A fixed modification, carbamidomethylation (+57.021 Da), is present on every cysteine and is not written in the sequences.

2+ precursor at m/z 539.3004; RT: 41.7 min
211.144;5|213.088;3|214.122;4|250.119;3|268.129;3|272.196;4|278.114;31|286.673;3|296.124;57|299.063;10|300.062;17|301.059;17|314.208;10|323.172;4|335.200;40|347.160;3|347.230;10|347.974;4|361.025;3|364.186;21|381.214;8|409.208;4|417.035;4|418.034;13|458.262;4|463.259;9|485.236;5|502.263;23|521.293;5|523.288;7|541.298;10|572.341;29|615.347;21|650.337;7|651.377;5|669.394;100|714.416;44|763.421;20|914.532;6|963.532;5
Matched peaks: 502.263 = y4+, 615.347 = y5+ +L, 714.416 = y6+ +V, 914.532 = y7+ +K[Lactyl], 364.186 = b2+ +YK[Lactyl], 463.259 = b3+ +V, 485.236 = y4-NH3+, 347.160 = b2-NH3+
Potential peptides:
1. YK[Lactyl]VLPTER (good)
PTMs: lactylation on K2
Calculated monoisotopic mass: 1076.5866 Da
Mass error: -0.3 ppm
Share of listed intensity explained: 23%
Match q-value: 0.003
Species: Homo sapiens

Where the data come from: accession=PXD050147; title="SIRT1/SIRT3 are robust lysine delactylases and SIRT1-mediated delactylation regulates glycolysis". The sample was sourced from Homo sapiens. The study asks whether the sirtuins SIRT1 and SIRT3 remove lysine lactylation (Kla) and which proteins they target. Proteins from wild-type, SIRT1 knockout and SIRT3 knockout HepG2 cells were digested, and lactylated or acetylated peptides were enriched with pan-specific antibodies and quantified. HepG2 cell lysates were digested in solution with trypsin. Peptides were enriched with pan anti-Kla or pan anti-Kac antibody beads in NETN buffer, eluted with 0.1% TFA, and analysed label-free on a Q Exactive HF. Sample details: strain: HepG2; material: cells; health: hepatoblastoma; genotype: SIRT1 knockout; extract: lysine lactylation peptide enrichment (pan anti-Kla). The protein sample was treated with trypsin for digestion. Data were collected with HCD fragmentation on Q Exactive HF.